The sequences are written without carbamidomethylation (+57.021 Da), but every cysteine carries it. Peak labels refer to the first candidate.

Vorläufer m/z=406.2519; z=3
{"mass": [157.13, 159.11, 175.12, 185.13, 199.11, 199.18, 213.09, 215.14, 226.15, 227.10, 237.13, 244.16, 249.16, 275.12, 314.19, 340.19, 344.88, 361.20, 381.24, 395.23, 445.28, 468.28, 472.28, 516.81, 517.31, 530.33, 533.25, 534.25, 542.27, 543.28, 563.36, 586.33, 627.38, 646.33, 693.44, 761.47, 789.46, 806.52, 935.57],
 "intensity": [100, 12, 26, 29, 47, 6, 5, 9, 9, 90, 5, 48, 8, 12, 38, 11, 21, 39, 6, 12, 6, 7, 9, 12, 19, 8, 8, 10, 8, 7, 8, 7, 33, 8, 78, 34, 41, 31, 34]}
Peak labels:
157.13 → a2+
185.13 → b2+
226.15 → y2-H2O+
244.16 → y2+
340.19 → int. IPE
344.88 → y9+++
468.28 → y8++
516.81 → y9++
693.44 → y6+
806.52 → y7+
935.57 → y8+
Top hit: AIPELPRPVPK, 0.99
Mods: none
Formula: C57H97N15O14
Monoisotopic mass: 1215.7339 Da
Mass error: -0.1 ppm
Intensity explained: 42%
Protein's organism: Pseudomonas aeruginosa

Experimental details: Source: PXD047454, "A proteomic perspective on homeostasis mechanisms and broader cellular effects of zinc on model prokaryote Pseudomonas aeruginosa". Biological source: Pseudomonas aeruginosa PAO1. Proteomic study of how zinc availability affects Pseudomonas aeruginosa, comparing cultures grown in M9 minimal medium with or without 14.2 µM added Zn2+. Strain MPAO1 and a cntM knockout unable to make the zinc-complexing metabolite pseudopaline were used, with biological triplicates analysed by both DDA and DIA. Experimental condition: material: cells; medium: M9 minimal medium; time: 16 h (mid-log phase). The digest was prepared with trypsin. Acquisition instrument: Q Exactive.